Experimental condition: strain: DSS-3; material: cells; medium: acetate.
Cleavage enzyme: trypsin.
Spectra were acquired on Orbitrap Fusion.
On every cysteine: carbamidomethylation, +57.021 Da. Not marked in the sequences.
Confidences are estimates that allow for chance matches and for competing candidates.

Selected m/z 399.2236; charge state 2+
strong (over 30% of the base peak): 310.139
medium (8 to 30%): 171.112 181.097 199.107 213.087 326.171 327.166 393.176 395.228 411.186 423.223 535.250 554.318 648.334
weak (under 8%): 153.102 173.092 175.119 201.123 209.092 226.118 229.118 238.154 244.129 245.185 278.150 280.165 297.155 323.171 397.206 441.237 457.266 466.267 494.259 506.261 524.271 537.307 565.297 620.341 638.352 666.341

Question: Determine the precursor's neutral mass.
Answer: 796.433 Da, which is the difference m/z − 1.00728 multiplied by 2.

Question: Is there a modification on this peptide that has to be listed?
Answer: No reportable modification.

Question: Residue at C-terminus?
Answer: Residue: leucine or isoleucine (L/I).

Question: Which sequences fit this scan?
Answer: AATPPDLL
Chance of being right: 0.99
Competing matches: none found

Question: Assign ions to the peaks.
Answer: b3-H2O at 226.118, b3 at 244.129, y2 at 245.185, b4-H2O at 323.171, y4 at 457.266, b6-H2O at 535.250, y5 at 554.318, a7 at 638.352, b7-H2O at 648.334, b7 at 666.341

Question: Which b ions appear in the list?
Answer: b3 and b7.